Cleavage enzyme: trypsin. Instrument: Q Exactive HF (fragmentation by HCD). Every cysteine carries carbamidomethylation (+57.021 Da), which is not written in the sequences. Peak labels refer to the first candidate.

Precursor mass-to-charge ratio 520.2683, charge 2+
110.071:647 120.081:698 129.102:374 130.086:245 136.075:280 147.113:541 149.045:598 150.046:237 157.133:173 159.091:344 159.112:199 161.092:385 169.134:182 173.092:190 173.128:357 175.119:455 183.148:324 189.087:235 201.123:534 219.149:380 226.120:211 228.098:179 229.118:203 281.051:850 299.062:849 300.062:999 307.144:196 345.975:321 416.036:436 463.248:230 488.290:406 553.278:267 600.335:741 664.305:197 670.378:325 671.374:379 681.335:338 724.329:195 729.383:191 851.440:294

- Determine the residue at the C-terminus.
  K, that is, lysine.

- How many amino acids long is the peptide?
  Length: 9 residues.

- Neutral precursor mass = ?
  1038.522 Da, from (m/z − 1.00728) × 2.

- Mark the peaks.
  y1 = 147.11, y4 = 553.28, y5 = 681.34, y7 = 851.44, b2 = 189.09, y1-H2O = 129.10, y1-NH3 = 130.09, y5-NH3 = 664.31, b3-H2O = 228.10, a2 = 161.09, imm F = 120.08

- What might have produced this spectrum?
  TSGIQFCVK
Estimated probability: 99%

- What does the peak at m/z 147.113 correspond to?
  The ion y1 accounts for m/z 147.113: the last residue (K), charge 1+.

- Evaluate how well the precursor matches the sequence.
  By calculation the m/z is 520.2657, which means an error of +5.0 ppm.